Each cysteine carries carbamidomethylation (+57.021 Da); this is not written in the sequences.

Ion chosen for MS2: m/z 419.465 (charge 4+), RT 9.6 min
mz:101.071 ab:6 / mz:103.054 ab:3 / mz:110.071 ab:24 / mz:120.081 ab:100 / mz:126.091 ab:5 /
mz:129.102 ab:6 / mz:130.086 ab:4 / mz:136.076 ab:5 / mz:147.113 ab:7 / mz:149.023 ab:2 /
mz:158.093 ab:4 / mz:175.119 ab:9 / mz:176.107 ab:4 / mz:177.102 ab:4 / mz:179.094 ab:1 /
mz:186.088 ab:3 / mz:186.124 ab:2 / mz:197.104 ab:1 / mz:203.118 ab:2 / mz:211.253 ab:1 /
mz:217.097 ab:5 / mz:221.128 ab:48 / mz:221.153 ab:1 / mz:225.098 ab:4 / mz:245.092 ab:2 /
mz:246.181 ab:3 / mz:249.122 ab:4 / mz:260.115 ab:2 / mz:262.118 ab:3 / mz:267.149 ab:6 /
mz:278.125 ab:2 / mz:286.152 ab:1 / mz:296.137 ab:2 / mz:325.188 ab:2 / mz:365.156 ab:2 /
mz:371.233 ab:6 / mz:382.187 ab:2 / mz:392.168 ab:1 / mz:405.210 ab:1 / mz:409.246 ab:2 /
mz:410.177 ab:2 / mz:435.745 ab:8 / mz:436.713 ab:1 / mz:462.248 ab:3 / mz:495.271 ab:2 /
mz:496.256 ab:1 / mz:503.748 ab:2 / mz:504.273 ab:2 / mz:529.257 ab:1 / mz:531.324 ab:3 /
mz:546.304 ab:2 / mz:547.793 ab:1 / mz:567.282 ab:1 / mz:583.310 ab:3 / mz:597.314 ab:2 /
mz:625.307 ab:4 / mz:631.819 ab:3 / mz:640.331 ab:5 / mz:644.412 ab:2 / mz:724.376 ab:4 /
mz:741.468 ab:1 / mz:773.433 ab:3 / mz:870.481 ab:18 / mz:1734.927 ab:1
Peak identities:
y1 +K 147.11
y2 +V 246.18
y3 +Y 409.25
y4 +H 546.30
y6 +GK[Acetyl] 773.43
y7 +P 870.48
y7^2+ 435.75
y8^2+ +H 504.27
y9^2+ +S 547.79
y10^2+ +A 583.31
y11^2+ +N 640.33
b2 +TF 249.12
y1-H2O 129.10
y1-NH3 130.09
y11-NH3^2+ 631.82
a2 221.13
int NA-CO 158.09
int NA 186.09
int SH-CO 197.10
int SH 225.10
int FN 262.12
int ASH-H2O 278.13
int ASH 296.14
int PGK[Acetyl] 325.19
int NASH 410.18
int HPGK[Acetyl] 462.25
int PGK[Acetyl]HY 625.31
int PGK[Acetyl]HYV 724.38
H immonium 110.07
F immonium 120.08
K(ac)-NH3 immonium 126.09
Y immonium 136.08
First choice: TFFNASHPGK[Acetyl]HYVK
Est. probability: 99%
Modifications: acetylation on K10
Calculated monoisotopic mass: 1673.8314 Da
Matched intensity: 78%
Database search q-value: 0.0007
Neutral mass: 1673.831 Da
Order taken from the database: T1-F2, G9-K10

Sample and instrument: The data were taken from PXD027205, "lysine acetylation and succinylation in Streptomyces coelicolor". Species: Streptomyces coelicolor. Conditions of this sample: strain: M145; material: mycelium cells; medium: TSB with 50 mM glucose; time: log phase, 2 days. Protease: trypsin. Fragment spectra were generated by HCD and measured on Q Exactive HF-X.